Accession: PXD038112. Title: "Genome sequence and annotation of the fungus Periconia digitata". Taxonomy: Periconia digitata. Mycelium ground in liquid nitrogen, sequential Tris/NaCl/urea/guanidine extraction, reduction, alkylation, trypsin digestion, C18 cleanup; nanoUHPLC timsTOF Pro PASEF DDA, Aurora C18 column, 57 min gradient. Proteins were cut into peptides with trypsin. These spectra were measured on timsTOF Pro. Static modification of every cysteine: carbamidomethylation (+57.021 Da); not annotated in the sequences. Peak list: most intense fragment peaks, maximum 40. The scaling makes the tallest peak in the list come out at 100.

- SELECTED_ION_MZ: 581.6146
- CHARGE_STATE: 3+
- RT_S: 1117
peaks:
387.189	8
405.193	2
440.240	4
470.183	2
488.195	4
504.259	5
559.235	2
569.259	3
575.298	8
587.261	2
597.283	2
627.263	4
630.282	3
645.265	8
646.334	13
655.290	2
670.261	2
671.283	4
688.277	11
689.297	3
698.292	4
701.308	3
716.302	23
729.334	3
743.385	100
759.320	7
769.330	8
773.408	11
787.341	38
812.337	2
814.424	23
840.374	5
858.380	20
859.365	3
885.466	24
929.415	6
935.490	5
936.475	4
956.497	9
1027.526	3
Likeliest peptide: VEAETDAAAAAPAAVEEK (very high)
Theoretical neutral mass: 1741.8370 Da | Precursor error: -8.6 ppm | Matched intensity: 80% | Bond coverage: 10 of 17 | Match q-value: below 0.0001 | Protein: PH domain-containing protein (PDIGIT_LOCUS1095, A0A9W4U303) | Organism: Periconia digitata | Precursor neutral mass: 1741.822 Da | Order taken from the database: V1-D6, E16-K18
Annotated peaks: 405.19 [y3], 504.26 [y4], 575.30 [y5], 646.33 [y6], 743.39 [y7], 814.42 [y8], 885.47 [y9], 956.50 [y10], 1027.53 [y11], 645.27 [b6], 716.30 [b7], 787.34 [b8], 858.38 [b9], 929.42 [b10], 387.19 [y3-H2O], 627.26 [b6-H2O], 698.29 [b7-H2O], 769.33 [b8-H2O], 840.37 [b9-H2O], 597.28 [PAAVEE internal]